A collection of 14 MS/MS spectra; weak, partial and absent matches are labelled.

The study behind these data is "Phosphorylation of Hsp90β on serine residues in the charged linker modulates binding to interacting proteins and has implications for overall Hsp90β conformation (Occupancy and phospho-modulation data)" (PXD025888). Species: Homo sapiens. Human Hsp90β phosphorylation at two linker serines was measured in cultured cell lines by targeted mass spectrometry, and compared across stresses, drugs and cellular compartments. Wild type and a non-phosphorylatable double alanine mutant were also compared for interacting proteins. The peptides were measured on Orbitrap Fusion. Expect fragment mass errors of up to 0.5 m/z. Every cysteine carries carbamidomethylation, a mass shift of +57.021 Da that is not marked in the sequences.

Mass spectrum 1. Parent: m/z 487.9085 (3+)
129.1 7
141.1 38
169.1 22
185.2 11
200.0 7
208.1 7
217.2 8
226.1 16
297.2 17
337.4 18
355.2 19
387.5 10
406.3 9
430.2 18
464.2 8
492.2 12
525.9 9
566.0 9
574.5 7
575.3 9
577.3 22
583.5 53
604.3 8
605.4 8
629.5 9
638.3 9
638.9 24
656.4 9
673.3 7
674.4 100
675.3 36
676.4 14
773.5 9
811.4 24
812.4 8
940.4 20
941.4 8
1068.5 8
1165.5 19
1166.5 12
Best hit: PAQPQEHPFASSR[Label:13C(6)15N(4)] (confidence 99%)
PTMs: a heavy SILAC label on R13 | Precursor error: +0.1 ppm
Matched peaks:
mz,ion
141.1,a2
169.1,b2
185.2,y1
297.2,b3
406.3,y7 2+
430.2,y4
525.9,y9-H2O 2+
574.5,y10-H2O 2+
577.3,y5
583.5,y10 2+
674.4,y6
675.3,y6 13C
811.4,y7
812.4,y7 13C
940.4,y8
941.4,y8 13C
1068.5,y9
1165.5,y10
1166.5,y10 13C

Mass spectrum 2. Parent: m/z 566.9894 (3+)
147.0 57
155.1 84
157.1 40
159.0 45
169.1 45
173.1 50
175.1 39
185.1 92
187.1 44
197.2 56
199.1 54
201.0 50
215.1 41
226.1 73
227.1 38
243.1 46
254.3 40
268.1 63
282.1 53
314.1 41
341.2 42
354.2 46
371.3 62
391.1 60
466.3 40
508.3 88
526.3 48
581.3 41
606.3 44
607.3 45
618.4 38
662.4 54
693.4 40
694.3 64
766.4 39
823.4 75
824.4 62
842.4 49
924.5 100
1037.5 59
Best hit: K[Label:13C(6)15N(2)]ELSPVLTSEVHSVR[Label:13C(6)15N(4)] (confidence 99%)
PTMs: a heavy SILAC label on K1 and a heavy SILAC label on R15 | Precursor error: +1.9 ppm
Matched peaks:
mz,ion
185.1,y1
282.1,b5 2+
371.3,y3
466.3,b4
508.3,y4
607.3,y5
662.4,b6
823.4,y7
924.5,y8
1037.5,y9

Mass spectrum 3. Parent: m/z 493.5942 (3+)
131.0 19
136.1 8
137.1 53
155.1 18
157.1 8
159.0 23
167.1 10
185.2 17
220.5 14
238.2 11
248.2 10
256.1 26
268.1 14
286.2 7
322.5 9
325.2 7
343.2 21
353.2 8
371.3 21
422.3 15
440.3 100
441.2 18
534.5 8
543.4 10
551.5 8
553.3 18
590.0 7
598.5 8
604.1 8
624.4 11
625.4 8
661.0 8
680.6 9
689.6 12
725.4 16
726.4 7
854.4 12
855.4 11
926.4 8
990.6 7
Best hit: TGNSEK[Label:13C(6)15N(2)]ETALPSTK[Label:13C(6)15N(2)] (confidence 99%)
PTMs: a heavy SILAC label on K6 and a heavy SILAC label on K14 | Precursor error: +0.9 ppm
Matched peaks:
mz,ion
131.0,a2
137.1,y1-H2O
155.1,y1
159.0,b2
238.2,y2-H2O
256.1,y2
325.2,y3-H2O
343.2,y3
440.3,y4
441.2,y4 13C
551.5,y10-H2O 2+
553.3,y5
604.1,y11 2+
624.4,y6
661.0,y12 2+
680.6,y13-H2O 2+
689.6,y13 2+
725.4,y7
726.4,y7 13C
854.4,y8
926.4,b9
990.6,y9

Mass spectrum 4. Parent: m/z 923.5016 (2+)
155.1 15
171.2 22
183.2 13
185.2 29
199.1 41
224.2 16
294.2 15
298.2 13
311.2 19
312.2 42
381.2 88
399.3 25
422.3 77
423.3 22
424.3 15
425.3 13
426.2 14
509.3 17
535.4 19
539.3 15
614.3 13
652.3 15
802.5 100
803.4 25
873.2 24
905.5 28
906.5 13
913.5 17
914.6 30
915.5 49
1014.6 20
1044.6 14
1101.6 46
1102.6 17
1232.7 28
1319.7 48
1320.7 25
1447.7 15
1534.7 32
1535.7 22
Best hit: TPLSQSMSVLPTSK[Label:13C(6)15N(2)]PEK[Label:13C(6)15N(2)] (confidence 99%)
PTMs: a heavy SILAC label on K14 and a heavy SILAC label on K17 | Precursor error: -0.1 ppm
Matched peaks:
mz,ion
155.1,y1
171.2,a2
199.1,b2
294.2,b3-H2O
312.2,b3
381.2,y3
399.3,b4
509.3,b5-H2O
614.3,b6
802.5,y7
803.4,y7 13C
873.2,y16 2+
913.5,b9-H2O
914.6,p-H2O 2+
915.5,y8
1014.6,y9
1044.6,b10
1101.6,y10
1102.6,y10 13C
1232.7,y11
1319.7,y12
1320.7,y12 13C
1447.7,y13
1534.7,y14
1535.7,y14 13C

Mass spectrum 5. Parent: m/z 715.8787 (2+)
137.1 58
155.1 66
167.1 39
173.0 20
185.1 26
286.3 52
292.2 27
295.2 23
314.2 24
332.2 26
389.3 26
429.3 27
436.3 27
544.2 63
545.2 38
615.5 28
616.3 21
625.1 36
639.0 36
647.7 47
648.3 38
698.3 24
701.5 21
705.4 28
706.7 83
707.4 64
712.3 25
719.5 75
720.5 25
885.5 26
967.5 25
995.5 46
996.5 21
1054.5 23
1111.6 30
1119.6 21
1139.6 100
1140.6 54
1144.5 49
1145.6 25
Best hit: not identified

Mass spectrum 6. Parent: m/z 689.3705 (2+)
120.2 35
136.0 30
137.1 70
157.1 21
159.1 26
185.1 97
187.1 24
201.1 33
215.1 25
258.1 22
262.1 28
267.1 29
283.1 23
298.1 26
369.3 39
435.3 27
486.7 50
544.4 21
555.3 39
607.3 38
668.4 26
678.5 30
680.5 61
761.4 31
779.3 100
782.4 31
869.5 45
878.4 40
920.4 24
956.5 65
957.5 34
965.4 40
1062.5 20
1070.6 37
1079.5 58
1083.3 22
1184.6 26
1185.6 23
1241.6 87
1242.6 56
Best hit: K[Label:13C(6)15N(2)]GNNSSNIWALR[Label:13C(6)15N(4)] (confidence 99%)
PTMs: a heavy SILAC label on K1 and a heavy SILAC label on R12 | Precursor error: -1.1 ppm
Matched peaks:
mz,ion
159.1,imm. W
185.1,y1
298.1,y2
369.3,y3
435.3,y7 2+
555.3,y4
668.4,y5
680.5,p-H2O 2+
782.4,y6
869.5,y7
956.5,y8
957.5,y8 13C
1062.5,b10-H2O
1070.6,y9
1184.6,y10
1185.6,y10 13C
1241.6,y11
1242.6,y11 13C

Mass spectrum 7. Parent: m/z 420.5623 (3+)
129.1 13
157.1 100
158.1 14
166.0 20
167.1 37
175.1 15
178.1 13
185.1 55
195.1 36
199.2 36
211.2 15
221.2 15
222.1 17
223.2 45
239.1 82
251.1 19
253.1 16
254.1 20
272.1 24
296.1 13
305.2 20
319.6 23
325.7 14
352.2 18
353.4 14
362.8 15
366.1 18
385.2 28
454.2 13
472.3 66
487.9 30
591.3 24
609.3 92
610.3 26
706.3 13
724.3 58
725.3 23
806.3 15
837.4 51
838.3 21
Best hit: ALTHIDHSLSR[Label:13C(6)15N(4)] (confidence 99%)
PTMs: a heavy SILAC label on R11 | Precursor error: -0.5 ppm
Matched peaks:
mz,ion
157.1,a2
167.1,y1-H2O or b2-H2O
185.1,y1 or b2
254.1,y2-H2O
272.1,y2
305.2,y5 2+
362.8,y6 2+
385.2,y3
454.2,y4-H2O
472.3,y4
487.9,y8 2+
591.3,y5-H2O
609.3,y5
610.3,y5 13C
706.3,y6-H2O
724.3,y6
725.3,y6 13C
837.4,y7
838.3,y7 13C

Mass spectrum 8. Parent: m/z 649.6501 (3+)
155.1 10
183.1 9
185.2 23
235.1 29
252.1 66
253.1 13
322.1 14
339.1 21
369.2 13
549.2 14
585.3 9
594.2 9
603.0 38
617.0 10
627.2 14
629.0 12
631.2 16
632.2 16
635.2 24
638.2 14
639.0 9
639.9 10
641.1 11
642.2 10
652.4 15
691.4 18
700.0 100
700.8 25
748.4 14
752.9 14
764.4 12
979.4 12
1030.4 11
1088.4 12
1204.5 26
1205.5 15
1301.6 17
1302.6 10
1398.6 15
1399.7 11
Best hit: NHSPLPPPQTNHEEPSR[Label:13C(6)15N(4)] (confidence 99%)
PTMs: a heavy SILAC label on R17 | Precursor error: +0.8 ppm
Matched peaks:
mz,ion
185.2,y1
235.1,b2-NH3
252.1,b2
322.1,b3-NH3
339.1,b3
369.2,y3
549.2,b5
603.0,y10 2+
627.2,y5
700.0,y12 2+
764.4,y6
979.4,y8
1204.5,y10
1205.5,y10 13C
1301.6,y11
1302.6,y11 13C
1398.6,y12
1399.7,y12 13C

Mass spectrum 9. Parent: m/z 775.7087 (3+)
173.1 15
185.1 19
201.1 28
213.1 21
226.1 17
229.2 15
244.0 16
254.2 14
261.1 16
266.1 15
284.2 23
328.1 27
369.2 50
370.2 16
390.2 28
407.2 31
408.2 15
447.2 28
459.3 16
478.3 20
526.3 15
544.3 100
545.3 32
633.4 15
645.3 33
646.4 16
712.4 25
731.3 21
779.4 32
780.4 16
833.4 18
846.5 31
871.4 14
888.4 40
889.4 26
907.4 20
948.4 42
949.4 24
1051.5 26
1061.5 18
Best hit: not identified

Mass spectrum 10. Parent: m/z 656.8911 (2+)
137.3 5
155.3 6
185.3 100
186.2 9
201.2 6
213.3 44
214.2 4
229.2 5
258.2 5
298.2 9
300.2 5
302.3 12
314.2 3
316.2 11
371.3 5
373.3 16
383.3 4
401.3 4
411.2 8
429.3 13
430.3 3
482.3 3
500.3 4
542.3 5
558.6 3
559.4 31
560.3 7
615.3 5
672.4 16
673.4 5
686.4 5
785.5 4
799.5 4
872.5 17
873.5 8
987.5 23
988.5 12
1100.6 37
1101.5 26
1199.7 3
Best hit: LVLDSIIWAFK[Label:13C(6)15N(2)] (confidence 99%)
PTMs: a heavy SILAC label on K11 | Precursor error: -0.4 ppm
Matched peaks:
mz,ion
155.3,y1
185.3,a2
213.3,b2
298.2,a3
302.3,y2
373.3,y3
500.3,a5
542.3,y4-NH3
559.4,y4
560.3,y4 13C
672.4,y5
673.4,y5 13C
785.5,y6
872.5,y7
873.5,y7 13C
987.5,y8
988.5,y8 13C
1100.6,y9
1101.5,y9 13C
1199.7,y10

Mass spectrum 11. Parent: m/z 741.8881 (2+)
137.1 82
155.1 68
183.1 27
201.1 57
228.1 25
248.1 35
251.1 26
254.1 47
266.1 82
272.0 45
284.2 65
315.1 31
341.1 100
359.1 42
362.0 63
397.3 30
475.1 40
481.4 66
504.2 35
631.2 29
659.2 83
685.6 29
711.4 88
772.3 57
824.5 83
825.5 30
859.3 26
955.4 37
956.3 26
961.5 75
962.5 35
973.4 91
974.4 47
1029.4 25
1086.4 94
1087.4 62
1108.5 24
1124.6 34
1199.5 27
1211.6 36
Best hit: LAGHR[Label:13C(6)15N(4)]R[Label:13C(6)15N(4)]IHT[Phospho]GEK[Label:13C(6)15N(2)] (confidence 99%)
PTMs: a heavy SILAC label on R5, a heavy SILAC label on R6, phosphorylation on T9 and a heavy SILAC label on K12 | Precursor error: +0.4 ppm
Matched peaks:
mz,ion
137.1,y1-H2O
155.1,y1
284.2,y2
341.1,y3
481.4,b8 2+
659.2,y5
685.6,y11 2+
711.4,b6
772.3,y6
824.5,b7
825.5,b7 13C
961.5,b8
962.5,b8 13C
1124.6,b9-H2O
1199.5,b10

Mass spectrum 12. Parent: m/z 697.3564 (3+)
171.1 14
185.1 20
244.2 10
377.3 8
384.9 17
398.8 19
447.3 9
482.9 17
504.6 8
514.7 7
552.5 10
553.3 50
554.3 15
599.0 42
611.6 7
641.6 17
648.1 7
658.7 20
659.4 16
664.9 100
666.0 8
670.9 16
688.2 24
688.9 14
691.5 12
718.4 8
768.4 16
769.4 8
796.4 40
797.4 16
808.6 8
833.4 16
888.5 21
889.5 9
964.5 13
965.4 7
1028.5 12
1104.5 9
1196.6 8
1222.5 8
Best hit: PIR[Label:13C(6)15N(4)]PGQHPAAS[Phospho]PTHPSAIR[Label:13C(6)15N(4)] (confidence 98%)
PTMs: a heavy SILAC label on R3, phosphorylation on S11 and a heavy SILAC label on R19 | Precursor error: -0.6 ppm
Matched peaks:
mz,ion
185.1,y1
377.3,b3
398.8,b7 2+
447.3,b8 2+
482.9,b9 2+
553.3,y5
554.3,y5 13C
599.0,y12-H3PO4 2+ or y11 2+
648.1,y12 2+
659.4,b6
664.9,p-H3PO4 3+
691.5,p-H2O 3+
768.4,a7
796.4,b7
797.4,b7 13C
888.5,y8
889.5,y8 13C
964.5,b9
965.4,b9 13C
1028.5,y10-H3PO4
1104.5,b11-H3PO4
1196.6,y12-H3PO4

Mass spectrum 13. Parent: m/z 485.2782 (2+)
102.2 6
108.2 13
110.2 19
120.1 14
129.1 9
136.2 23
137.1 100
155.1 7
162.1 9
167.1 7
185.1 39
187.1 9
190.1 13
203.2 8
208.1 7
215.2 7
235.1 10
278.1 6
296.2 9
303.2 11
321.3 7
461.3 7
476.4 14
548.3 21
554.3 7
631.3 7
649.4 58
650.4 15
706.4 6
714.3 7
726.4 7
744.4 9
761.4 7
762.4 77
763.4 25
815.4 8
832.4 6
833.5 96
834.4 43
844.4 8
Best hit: K[Label:13C(6)15N(2)]ALTSFER[Label:13C(6)15N(4)] (confidence 99%)
PTMs: a heavy SILAC label on K1 and a heavy SILAC label on R8 | Precursor error: +0.9 ppm
Matched peaks:
mz,ion
120.1,imm. F
167.1,y1-H2O
185.1,y1
190.1,b2-H2O
208.1,b2
296.2,y2-H2O
303.2,b3-H2O
321.3,b3
461.3,y3
476.4,p-H2O 2+
548.3,y4
631.3,y5-H2O
649.4,y5
650.4,y5 13C
744.4,y6-H2O
762.4,y6
763.4,y6 13C
815.4,y7-H2O
833.5,y7
834.4,y7 13C

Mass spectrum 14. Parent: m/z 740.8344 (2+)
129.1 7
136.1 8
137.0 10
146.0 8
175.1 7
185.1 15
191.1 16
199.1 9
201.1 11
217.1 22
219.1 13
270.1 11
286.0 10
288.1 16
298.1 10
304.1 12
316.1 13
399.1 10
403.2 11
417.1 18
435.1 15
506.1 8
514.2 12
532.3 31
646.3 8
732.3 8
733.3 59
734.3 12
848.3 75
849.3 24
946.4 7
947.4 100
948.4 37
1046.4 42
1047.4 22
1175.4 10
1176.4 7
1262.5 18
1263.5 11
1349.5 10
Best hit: MSSEVVDSNPYSR[Label:13C(6)15N(4)] (confidence 99%)
PTMs: a heavy SILAC label on R13 | Precursor error: +0.2 ppm
Matched peaks:
mz,ion
136.1,imm. Y
185.1,y1
191.1,a2
201.1,b2-H2O
219.1,b2
288.1,b3-H2O
417.1,b4-H2O or y3-H2O
435.1,b4 or y3
506.1,a5
514.2,y4-H2O
532.3,y4
646.3,y5
733.3,y6
734.3,y6 13C
848.3,y7
849.3,y7 13C
947.4,y8
948.4,y8 13C
1046.4,y9
1047.4,y9 13C
1175.4,y10
1176.4,y10 13C
1262.5,y11
1263.5,y11 13C
1349.5,y12